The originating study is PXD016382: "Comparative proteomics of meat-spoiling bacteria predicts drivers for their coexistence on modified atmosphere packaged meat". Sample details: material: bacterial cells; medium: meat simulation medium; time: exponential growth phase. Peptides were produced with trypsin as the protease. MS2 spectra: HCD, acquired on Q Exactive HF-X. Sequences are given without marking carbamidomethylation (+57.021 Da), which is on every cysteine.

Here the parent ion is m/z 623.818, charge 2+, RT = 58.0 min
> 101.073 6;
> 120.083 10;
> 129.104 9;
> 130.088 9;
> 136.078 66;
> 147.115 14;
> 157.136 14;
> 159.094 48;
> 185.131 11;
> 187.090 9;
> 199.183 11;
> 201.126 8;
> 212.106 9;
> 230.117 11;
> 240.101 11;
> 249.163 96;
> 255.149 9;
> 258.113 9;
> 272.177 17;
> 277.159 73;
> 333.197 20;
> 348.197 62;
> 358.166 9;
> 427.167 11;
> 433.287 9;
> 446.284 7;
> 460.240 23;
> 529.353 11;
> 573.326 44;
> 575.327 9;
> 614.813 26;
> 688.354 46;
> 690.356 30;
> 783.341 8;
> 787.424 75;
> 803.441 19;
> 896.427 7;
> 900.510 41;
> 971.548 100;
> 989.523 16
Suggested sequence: QEWIDELWK, probability 99%
Mods: none
Chemical formula: C59H83N13O17
Calculated monoisotopic mass: 1245.6030 Da
Protein: Collagenase-like protease (yrrO, A0A1D2LTC6)
Residues: 289-297
Organism: Brochothrix thermosphacta
Measured neutral mass: 1245.621 Da
Ion assignments: a1+ (101.073); y1-H2O+ (129.104); y1-NH3+ (130.088); y1+ (147.115); W immonium (159.094); a2+ (230.117); b2-H2O+ (240.101); b2+ (258.113); y2+ (333.197); internal IDE (358.166); b3-NH3+ (427.167); y3+ (446.284); y4+ (575.327); parent-H2O++ (614.813); y5+ (690.356); b6-H2O+ (783.341); y6+ (803.441); b7-H2O+ (896.427); y7+ (989.523)
Looks chimeric with: YLAIVDLGMPR (2+, m/z 624.35): y2+ (272.177); b2+ (277.159); b3+ (348.197); y4+ (460.240); y5+ (573.326); y6+ (688.354); y7+ (787.424); y8+ (900.510); y9+ (971.548)